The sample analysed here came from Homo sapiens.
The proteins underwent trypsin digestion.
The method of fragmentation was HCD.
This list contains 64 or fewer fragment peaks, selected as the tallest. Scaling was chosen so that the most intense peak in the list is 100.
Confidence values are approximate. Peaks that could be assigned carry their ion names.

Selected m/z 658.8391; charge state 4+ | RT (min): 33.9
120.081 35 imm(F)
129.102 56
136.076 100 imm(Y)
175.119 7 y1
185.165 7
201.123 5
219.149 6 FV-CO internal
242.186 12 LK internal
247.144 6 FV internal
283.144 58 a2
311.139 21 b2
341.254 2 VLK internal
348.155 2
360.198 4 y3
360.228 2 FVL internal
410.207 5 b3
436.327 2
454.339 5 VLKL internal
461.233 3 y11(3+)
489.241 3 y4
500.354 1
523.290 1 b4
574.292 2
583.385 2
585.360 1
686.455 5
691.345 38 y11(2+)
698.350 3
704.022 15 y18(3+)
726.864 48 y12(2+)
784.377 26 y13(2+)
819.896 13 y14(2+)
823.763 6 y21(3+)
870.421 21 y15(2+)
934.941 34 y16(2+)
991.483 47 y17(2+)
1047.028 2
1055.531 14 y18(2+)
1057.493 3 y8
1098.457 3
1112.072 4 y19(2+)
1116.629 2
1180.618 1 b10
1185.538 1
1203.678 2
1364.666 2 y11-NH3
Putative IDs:
1. YFVLKLETADAPARLEYYENAR: 0.99
Theoretical neutral mass: 2631.3333 Da
Backbone bonds with an ion: 15 of 21
From protein: Insulin receptor substrate 4 (IRS4, O14654)
Protein positions: 95-116
Observed mass: 2631.327 Da
Order not fixed by the main ion series: P12-R14, L15-Y18, N20-A21